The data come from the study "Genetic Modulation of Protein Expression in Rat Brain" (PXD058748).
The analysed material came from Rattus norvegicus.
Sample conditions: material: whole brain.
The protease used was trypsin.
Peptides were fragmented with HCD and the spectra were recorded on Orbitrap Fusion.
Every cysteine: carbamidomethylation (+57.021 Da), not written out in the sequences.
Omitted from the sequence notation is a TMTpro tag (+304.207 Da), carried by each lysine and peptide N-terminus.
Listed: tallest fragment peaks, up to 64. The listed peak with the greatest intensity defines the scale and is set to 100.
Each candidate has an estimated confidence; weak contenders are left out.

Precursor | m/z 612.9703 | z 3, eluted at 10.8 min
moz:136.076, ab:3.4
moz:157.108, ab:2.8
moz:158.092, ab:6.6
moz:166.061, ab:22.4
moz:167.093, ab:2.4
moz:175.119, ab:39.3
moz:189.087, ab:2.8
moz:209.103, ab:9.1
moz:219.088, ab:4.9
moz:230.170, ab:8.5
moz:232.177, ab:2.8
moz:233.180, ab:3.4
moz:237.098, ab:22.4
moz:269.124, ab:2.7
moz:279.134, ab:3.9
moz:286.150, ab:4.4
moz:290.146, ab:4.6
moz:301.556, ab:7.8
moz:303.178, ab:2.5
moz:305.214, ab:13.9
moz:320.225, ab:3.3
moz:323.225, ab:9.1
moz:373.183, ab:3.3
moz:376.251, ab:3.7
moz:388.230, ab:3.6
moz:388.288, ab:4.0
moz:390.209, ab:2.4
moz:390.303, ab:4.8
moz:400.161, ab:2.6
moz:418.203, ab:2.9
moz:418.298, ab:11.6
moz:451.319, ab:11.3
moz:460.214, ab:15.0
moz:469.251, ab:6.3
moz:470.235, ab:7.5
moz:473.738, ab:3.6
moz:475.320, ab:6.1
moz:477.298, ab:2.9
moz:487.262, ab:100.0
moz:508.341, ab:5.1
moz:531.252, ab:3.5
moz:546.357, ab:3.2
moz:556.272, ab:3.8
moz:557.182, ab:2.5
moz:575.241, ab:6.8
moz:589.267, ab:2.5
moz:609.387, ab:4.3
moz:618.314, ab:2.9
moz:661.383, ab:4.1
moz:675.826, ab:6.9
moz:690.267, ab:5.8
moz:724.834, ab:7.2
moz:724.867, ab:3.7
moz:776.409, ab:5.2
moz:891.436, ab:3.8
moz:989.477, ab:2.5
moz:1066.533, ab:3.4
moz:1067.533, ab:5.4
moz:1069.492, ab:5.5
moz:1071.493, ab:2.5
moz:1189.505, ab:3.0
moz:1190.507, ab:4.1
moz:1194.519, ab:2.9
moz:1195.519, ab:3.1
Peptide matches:
* IGADDDTSRDPSQR: high
Elemental formula: C67[13C]7H122N22[15N]2O30
Share of listed intensity explained: 55%
Backbone bonds with an ion: 11 of 13
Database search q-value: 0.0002
Source protein: Multimerin 2 (Mmrn2, A0A8I6GHU7)
Species: Rattus norvegicus
Observed mass: 1835.889 Da
Peak assignments: 157.108 [y(1)-H2O]; 158.092 [y(1)-NH3]; 175.119 [y(1)]; 189.087 [int. TS]; 286.150 [y(2)-NH3]; 303.178 [y(2)]; 305.214 [whole tag]; 373.183 [y(3)-NH3]; 390.209 [y(3)]; 390.303 [a(1)]; 418.298 [b(1)]; 460.214 [int. DTSR]; 469.251 [y(4)-H2O]; 470.235 [y(4)-NH3]; 473.738 [y(8)^2]; 475.320 [b(2)]; 487.262 [y(4)]; 531.252 [y(9)^2]; 546.357 [b(3)]; 618.314 [b(9)^2]; 661.383 [b(4)]; 675.826 [b(10)^2]; 776.409 [b(5)]; 891.436 [b(6)]